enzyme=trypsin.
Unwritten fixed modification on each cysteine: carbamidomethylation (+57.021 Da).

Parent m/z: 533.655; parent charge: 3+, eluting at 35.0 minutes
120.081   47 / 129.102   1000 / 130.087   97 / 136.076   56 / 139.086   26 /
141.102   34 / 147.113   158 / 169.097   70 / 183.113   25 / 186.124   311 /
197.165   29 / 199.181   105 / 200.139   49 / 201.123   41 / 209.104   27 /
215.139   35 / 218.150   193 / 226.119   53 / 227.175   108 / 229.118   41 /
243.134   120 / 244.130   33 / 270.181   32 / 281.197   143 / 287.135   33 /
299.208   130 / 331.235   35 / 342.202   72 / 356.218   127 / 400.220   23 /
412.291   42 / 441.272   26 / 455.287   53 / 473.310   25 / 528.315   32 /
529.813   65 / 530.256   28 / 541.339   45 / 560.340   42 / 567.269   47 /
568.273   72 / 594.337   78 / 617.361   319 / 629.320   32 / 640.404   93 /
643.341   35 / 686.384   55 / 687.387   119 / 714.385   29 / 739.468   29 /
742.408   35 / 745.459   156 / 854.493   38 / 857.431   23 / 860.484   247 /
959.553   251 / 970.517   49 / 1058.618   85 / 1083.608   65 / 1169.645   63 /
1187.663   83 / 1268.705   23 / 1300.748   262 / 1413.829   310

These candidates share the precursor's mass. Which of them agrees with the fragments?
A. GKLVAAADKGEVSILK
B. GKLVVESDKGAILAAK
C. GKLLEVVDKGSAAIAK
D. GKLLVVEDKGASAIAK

Candidate C: GKLLEVVDKGSAAIAK. b and y ions that find a matching peak: 7 for A, 6 for B, 22 for C and 17 for D.

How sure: very strong
Assigned peaks: 129.102 -> y1-H2O+ | 130.087 -> y1-NH3+ | 141.102 -> b3-H2O++ | 147.113 -> y1+ | 169.097 -> b2-NH3+ | 186.124 -> b2+ | 199.181 -> int LL-CO | 200.139 -> y2-H2O+ | 201.123 -> y2-NH3+ | 215.139 -> int LE-CO | 218.150 -> y2+ | 227.175 -> int LL | 229.118 -> int EV | 243.134 -> int LE | 244.130 -> int DK | 281.197 -> b3-H2O+ | 287.135 -> int GSAA | 299.208 -> b3+ | 331.235 -> y3+ | 342.202 -> int LEV | 356.218 -> int LLE | 400.220 -> int VDKG | 412.291 -> b4+ | 441.272 -> int LEVV | 455.287 -> int LLEV | 473.310 -> y5+ | 529.813 -> y11++ | 541.339 -> b5+ | 560.340 -> y6+ | 594.337 -> y12++ | 617.361 -> y7+ | 640.404 -> b6+ | 739.468 -> b7+ | 745.459 -> y8+ | 854.493 -> b8+ | 860.484 -> y9+ | 959.553 -> y10+ | 1058.618 -> y11+ | 1169.645 -> y12-H2O+ | 1187.663 -> y12+ | 1300.748 -> y13+ | 1413.829 -> y14+